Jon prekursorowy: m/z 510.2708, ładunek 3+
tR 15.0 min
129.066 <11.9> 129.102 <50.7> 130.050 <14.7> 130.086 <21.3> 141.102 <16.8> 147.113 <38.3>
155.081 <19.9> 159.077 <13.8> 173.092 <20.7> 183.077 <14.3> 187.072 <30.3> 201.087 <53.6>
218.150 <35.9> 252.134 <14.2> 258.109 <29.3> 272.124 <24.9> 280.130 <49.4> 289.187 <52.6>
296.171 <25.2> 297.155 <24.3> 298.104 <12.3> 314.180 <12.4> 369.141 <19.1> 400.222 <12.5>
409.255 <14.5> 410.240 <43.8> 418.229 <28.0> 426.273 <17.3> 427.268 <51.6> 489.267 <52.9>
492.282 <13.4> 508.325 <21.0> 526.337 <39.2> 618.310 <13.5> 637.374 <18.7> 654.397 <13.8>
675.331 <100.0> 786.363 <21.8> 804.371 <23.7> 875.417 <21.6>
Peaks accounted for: 129.102 (y1-18) | 130.086 (y1-17) | 147.113 (y1) | 159.077 (internal EG-28) | 173.092 (internal AE-28) | 183.077 (internal AE-18) | 187.072 (internal EG) | 201.087 (internal AE) | 218.150 (y2) | 258.109 (internal AEG) | 272.124 (internal AEA) | 289.187 (y3) | 296.171 (b2-18) | 297.155 (b2-17) | 314.180 (b2) | 400.222 (y4-18) | 409.255 (b3-18) | 410.240 (b3-17) | 418.229 (y4) | 427.268 (b3) | 489.267 (y5) | 508.325 (b4-18) | 526.337 (b4) | 618.310 (y6) | 637.374 (b5-17) | 654.397 (b5) | 675.331 (y7) | 786.363 (y8-18) | 804.371 (y8) | 875.417 (y9)
Match: (+57.02)-QKIVQAEGEAEAAK (45%) / QK(+57.02)IVQAEGEAEAAK (30%)
The fragments leave the site open.
Precursor neutral mass: 1527.791 Da

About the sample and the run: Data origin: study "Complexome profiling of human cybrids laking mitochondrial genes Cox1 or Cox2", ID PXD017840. The sample was taken from Homo sapiens. Recorded for this sample: run type: fraction series; strain: 143B osteosarcoma-derived cybrid; genotype: lacking mitochondrial MT-CO1 (Cox1); extract: blue-native gel slice, in-gel tryptic digest; fraction: 37. Protease: trypsin. Instrument: Q Exactive; fragmentation: HCD.